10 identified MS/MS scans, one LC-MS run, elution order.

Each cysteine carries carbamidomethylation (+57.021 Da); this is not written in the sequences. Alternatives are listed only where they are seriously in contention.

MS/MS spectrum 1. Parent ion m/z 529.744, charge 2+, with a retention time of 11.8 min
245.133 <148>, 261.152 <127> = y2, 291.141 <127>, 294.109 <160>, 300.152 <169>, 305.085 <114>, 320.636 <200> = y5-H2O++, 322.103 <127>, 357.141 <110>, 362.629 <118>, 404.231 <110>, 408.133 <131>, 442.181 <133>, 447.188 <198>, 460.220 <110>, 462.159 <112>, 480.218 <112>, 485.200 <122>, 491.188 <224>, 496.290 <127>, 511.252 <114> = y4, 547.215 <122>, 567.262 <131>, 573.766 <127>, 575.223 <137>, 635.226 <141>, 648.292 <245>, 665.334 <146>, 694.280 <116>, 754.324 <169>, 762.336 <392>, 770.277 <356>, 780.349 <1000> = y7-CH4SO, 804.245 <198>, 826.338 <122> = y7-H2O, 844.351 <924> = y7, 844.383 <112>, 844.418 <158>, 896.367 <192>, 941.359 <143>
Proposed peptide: TLDAM(ox)SYNK - fairly confident
PTMs: oxidation on M5
Molecular formula: C44H71N11O17S
Share of listed intensity explained: 32%

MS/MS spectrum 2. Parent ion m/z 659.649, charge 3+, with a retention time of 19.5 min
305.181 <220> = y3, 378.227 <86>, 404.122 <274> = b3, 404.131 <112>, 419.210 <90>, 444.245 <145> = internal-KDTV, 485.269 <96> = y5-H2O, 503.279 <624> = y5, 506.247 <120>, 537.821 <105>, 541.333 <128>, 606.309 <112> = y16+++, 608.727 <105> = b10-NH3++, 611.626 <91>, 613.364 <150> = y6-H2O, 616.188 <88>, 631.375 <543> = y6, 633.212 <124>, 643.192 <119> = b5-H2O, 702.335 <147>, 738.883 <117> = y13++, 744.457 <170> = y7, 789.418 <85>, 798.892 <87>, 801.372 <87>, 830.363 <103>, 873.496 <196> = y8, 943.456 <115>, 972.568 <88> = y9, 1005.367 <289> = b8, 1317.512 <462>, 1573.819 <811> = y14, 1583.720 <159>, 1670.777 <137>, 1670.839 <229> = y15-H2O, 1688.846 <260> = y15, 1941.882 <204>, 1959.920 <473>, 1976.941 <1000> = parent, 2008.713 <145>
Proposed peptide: CQDPCKDTVEIKPTTGK - confident
PTMs: only the fixed ones
Molecular formula: C81H137N23O30S2
Share of listed intensity explained: 64%

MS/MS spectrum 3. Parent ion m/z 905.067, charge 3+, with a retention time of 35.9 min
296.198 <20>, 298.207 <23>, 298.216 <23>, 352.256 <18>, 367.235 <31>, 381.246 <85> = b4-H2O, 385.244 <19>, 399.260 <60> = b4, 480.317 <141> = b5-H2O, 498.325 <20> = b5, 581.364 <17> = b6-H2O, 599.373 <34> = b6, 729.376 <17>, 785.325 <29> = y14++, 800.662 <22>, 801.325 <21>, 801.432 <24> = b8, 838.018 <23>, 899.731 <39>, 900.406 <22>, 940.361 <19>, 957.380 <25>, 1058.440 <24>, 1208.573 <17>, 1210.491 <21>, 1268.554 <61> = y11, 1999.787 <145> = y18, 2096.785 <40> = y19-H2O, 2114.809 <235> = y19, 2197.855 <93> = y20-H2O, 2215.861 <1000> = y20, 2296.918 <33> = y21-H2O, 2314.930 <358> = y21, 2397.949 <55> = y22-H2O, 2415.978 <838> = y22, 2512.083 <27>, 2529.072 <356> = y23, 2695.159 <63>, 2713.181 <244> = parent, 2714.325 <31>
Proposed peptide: AIITVTDSNDNGDEPHSSTCSTTYK - fairly confident
PTMs: only the fixed ones
Molecular formula: C110H173N31O47S
Share of listed intensity explained: 88%

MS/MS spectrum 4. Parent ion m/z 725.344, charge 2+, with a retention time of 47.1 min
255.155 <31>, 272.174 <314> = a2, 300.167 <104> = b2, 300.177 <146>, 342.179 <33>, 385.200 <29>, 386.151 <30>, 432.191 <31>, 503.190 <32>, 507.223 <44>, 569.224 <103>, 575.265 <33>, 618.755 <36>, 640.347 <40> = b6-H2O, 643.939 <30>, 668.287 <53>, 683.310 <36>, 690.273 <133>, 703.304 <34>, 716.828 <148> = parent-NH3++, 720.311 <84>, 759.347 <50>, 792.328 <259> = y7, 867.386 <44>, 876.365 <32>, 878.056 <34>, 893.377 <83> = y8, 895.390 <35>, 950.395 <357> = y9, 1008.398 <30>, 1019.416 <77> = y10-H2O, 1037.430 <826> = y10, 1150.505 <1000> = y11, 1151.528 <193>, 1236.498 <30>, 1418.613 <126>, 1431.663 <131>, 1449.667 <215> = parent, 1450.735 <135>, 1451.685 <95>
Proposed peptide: WIISGTTDGPCSR - fairly confident
PTMs: only the fixed ones
Molecular formula: C61H96N18O21S
Share of listed intensity explained: 65%

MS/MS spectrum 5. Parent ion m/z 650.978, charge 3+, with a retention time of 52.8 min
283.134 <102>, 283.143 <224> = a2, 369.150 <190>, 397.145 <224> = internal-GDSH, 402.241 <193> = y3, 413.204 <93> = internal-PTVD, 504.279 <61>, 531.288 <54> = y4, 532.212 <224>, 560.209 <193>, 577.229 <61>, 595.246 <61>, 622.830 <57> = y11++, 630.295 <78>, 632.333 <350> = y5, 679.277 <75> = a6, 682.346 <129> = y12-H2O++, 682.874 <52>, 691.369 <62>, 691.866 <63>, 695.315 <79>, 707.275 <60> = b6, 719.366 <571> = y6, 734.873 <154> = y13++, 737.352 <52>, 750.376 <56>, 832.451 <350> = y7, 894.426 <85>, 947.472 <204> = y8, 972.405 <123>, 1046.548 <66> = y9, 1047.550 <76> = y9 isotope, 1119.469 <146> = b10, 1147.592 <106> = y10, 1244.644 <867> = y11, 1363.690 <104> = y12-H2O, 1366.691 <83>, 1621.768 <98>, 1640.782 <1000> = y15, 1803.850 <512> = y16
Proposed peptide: FYGDSHPTVDLSTENLR - confident
PTMs: none
Molecular formula: C85H127N23O30
Share of listed intensity explained: 77%

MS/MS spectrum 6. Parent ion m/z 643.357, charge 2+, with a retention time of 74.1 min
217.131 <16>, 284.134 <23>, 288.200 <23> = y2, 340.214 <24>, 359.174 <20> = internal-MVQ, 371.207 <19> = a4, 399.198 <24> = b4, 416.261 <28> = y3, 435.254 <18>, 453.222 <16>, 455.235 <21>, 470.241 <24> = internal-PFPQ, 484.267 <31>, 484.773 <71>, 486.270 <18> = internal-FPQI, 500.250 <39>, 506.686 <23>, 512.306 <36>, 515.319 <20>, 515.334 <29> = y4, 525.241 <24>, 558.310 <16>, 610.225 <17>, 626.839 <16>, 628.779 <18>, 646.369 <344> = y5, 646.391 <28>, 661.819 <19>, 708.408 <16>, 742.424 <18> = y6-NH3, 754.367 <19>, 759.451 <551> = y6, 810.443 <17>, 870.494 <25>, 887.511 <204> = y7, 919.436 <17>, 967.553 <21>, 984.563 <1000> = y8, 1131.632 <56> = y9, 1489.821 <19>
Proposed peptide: GPFPQIMVQIR - confident
PTMs: none
Molecular formula: C59H96N16O14S
Share of listed intensity explained: 79%

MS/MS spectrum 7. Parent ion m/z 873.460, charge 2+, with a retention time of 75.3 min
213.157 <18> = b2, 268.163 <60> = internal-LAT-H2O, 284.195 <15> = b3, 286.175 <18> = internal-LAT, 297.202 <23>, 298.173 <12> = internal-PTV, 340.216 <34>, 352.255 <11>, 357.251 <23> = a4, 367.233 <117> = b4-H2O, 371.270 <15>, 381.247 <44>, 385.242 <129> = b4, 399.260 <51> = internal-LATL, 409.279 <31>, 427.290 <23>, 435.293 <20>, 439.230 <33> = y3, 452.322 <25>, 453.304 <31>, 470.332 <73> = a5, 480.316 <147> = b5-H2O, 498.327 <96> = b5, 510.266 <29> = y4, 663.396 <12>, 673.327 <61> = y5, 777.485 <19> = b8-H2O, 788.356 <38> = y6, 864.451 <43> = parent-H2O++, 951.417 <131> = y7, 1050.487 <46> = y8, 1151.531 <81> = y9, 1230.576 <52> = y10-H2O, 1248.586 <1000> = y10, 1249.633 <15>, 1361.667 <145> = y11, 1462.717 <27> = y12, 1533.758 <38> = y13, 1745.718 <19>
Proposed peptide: VLATLPTVYDYATYR - confident
PTMs: none
Molecular formula: C82H124N18O24
Share of listed intensity explained: 89%

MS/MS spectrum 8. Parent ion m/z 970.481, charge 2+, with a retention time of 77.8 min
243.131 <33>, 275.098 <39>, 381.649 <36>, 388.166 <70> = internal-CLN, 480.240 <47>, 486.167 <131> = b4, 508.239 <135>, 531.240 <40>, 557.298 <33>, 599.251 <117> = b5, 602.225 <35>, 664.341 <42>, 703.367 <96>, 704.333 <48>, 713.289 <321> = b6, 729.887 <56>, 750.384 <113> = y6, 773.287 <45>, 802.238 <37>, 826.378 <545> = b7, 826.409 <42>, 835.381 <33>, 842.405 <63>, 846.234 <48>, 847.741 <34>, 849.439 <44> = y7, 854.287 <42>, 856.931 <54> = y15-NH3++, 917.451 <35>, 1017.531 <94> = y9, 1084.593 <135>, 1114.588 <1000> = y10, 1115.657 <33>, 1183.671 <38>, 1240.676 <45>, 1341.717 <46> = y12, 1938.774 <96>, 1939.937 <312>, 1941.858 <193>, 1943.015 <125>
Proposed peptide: (pyro)-QVDCLNLPPAVYTNPQK - fairly confident
PTMs: cyclisation to pyroglutamate on the N-terminus
Molecular formula: C86H134N22O27S
Share of listed intensity explained: 56%

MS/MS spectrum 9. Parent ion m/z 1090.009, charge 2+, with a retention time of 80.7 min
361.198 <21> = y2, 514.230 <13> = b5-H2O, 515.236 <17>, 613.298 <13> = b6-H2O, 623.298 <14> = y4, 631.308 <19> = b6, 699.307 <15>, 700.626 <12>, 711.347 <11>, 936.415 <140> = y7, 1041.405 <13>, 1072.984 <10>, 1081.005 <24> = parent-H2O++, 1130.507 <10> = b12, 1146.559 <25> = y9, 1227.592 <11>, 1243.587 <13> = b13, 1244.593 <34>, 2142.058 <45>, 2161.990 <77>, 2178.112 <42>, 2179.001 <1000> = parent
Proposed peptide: EPSAFVGSSGNPIPDTFDWR - fairly confident
PTMs: none
Molecular formula: C98H139N25O32
Share of listed intensity explained: 82%

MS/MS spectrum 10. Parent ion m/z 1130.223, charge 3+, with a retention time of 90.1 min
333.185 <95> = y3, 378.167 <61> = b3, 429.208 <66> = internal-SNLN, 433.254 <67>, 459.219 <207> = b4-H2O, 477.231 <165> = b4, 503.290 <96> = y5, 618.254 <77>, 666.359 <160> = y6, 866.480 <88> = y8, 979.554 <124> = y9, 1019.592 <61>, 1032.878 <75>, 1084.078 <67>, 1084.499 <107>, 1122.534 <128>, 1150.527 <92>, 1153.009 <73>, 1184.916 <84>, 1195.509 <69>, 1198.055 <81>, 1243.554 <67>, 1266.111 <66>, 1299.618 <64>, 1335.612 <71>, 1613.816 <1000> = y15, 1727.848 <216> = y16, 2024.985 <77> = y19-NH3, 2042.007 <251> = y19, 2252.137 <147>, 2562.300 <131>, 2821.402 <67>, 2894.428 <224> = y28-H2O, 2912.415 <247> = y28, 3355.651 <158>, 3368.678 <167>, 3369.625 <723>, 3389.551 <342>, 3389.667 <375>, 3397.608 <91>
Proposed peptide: EFTVPGSQSEATISNLNPGTDYTITVYAVTGR - fairly confident
PTMs: none
Molecular formula: C148H230N38O53
Share of listed intensity explained: 47%

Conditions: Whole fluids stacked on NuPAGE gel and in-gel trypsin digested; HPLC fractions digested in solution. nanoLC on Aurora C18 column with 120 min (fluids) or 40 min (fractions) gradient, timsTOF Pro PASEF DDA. The proteins had been digested by trypsin. What were the spectra measured on? timsTOF Pro.